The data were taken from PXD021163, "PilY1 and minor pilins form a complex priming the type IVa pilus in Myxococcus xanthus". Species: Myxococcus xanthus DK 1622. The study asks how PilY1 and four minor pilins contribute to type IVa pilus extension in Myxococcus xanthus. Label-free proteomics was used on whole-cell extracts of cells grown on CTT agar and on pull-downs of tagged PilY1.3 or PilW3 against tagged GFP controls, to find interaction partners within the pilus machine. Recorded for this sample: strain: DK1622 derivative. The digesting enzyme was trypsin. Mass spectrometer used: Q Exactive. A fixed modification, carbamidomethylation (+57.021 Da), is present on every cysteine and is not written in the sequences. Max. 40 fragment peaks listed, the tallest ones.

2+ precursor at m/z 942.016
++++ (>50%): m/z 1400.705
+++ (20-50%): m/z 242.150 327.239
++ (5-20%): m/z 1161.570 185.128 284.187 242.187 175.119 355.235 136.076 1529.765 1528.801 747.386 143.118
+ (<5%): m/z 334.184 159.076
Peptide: ALGLKPAAWVEEMLAAGR
Match confidence: 0.90
Taxon: Myxococcus xanthus
Residues the ladder does not order: A1-L2, P6-A8, W9-E11, E12-G17
Labelled peaks: y1+ 175.119; y7+ 747.386; y10+ 1161.570; y13+ 1400.705; y14+ 1528.801; b2+ 185.128; b3+ 242.150; b4+ 355.235; a4+ 327.239; int. LK 242.187